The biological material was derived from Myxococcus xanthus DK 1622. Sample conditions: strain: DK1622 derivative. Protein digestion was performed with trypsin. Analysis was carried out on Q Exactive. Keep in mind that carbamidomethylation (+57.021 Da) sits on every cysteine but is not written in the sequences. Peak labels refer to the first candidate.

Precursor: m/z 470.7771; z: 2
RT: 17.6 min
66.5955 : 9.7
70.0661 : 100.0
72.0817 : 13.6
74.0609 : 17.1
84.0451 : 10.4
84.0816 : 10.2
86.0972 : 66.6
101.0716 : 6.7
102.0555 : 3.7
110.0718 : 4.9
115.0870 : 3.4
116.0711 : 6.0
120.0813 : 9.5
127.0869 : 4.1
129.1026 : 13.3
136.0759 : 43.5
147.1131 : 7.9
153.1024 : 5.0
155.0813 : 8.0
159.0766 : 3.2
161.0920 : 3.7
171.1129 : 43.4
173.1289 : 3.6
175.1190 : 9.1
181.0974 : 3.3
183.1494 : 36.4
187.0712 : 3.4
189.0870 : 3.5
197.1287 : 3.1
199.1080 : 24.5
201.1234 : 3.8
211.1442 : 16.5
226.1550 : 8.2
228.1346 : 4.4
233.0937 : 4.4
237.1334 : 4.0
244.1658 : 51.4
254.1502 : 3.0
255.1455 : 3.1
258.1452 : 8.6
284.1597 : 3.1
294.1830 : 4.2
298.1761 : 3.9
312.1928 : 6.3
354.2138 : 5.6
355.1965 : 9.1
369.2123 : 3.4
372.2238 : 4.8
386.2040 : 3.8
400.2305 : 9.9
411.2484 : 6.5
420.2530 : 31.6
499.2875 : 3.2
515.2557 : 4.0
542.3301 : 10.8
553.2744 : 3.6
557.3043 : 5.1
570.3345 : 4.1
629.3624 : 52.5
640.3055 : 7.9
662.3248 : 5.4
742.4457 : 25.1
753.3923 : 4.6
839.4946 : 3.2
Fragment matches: 147.11 -> y1 +K, 244.17 -> y2 +P, 372.22 -> y3 +Q, 542.33 -> y5 +AV, 629.36 -> y6 +S, 742.45 -> y7 +L, 839.49 -> y8 +P, 420.25 -> y8 2+, 199.11 -> b2 +TP, 312.19 -> b3 +L, 129.10 -> y1-H2O, 226.16 -> y2-H2O, 354.21 -> y3-H2O, 355.20 -> y3-NH3, 411.25 -> y8-H2O 2+, 181.10 -> b2-H2O, 294.18 -> b3-H2O, 74.06 -> a1, 171.11 -> a2, 159.08 -> SA internal, 173.13 -> LS-CO internal, 183.15 -> PL-CO internal, 201.12 -> LS internal, 211.14 -> PL internal, 228.13 -> VQ internal, 258.15 -> SAV internal, 298.18 -> PLS internal, 369.21 -> PLSA internal, 386.20 -> SAVQ internal, 70.07 -> imm(P), 72.08 -> imm(V), 84.05 -> imm(Q-NH3), 84.08 -> imm(K-NH3), 86.10 -> imm(L/I), 101.07 -> imm(Q)
Putative peptide: TPLSAVQPK
ID confidence: 99%
Monoisotopic mass: 939.5389 Da
Bond coverage: 7 of 8
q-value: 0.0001
Species: Myxococcus xanthus
Order not fixed by the main ion series: A5-V6